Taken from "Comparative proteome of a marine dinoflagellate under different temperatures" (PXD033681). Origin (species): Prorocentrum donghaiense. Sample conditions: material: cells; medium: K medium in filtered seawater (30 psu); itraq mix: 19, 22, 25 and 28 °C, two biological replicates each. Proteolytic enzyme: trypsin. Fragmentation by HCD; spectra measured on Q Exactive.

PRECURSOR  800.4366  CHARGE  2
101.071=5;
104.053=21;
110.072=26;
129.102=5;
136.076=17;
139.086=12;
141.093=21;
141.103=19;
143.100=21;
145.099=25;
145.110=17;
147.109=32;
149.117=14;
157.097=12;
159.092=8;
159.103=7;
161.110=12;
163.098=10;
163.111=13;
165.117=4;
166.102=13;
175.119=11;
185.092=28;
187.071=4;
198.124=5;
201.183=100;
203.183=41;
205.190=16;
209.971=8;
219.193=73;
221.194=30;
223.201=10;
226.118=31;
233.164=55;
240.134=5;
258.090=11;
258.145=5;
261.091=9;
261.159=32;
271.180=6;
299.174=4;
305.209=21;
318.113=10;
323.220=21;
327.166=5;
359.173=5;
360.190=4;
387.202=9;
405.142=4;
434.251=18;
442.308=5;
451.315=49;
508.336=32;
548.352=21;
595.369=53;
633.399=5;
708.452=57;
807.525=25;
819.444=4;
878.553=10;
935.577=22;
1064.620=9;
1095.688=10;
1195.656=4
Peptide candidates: {"FLGSMEGAVLSGK(+304.21)": "99%"}
Modifications: an iTRAQ 8-plex tag on K13
Precursor mass error: -3.6 ppm
Bonds covered: 10 of 12
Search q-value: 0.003
Protein match: Amine oxidase (PCOR1329_LOCUS6237, A0ABN9PY27)
Protein positions: 657-669
Residues the ladder does not order: F1-L2, G3-S4
Peak assignments:
101.071=5 <?>;
104.053=21 <imm M>;
110.072=26 <?>;
129.102=5 <?>;
136.076=17 <?>;
139.086=12 <?>;
141.093=21 <?>;
141.103=19 <?>;
143.100=21 <?>;
145.099=25 <?>;
145.110=17 <?>;
147.109=32 <?>;
149.117=14 <?>;
157.097=12 <?>;
159.092=8 <?>;
159.103=7 <?>;
161.110=12 <?>;
163.098=10 <?>;
163.111=13 <?>;
165.117=4 <?>;
166.102=13 <?>;
175.119=11 <?>;
185.092=28 <?>;
187.071=4 <?>;
198.124=5 <?>;
201.183=100 <?>;
203.183=41 <?>;
205.190=16 <?>;
209.971=8 <?>;
219.193=73 <?>;
221.194=30 <?>;
223.201=10 <?>;
226.118=31 <?>;
233.164=55 <a2+>;
240.134=5 <int(LGS-H2O)>;
258.090=11 <?>;
258.145=5 <int(LGS)>;
261.091=9 <?>;
261.159=32 <b2+>;
271.180=6 <?>;
299.174=4 <?>;
305.209=21 <intact tag>;
318.113=10 <int(MEG)>;
323.220=21 <?>;
327.166=5 <?>;
359.173=5 <?>;
360.190=4 <?>;
387.202=9 <b4-H2O+>;
405.142=4 <int(GSME)>;
434.251=18 <?>;
442.308=5 <?>;
451.315=49 <y1+>;
508.336=32 <y2+>;
548.352=21 <?>;
595.369=53 <y3+>;
633.399=5 <?>;
708.452=57 <y4+>;
807.525=25 <y5+>;
819.444=4 <?>;
878.553=10 <y6+>;
935.577=22 <y7+>;
1064.620=9 <y8+>;
1095.688=10 <?>;
1195.656=4 <y9+>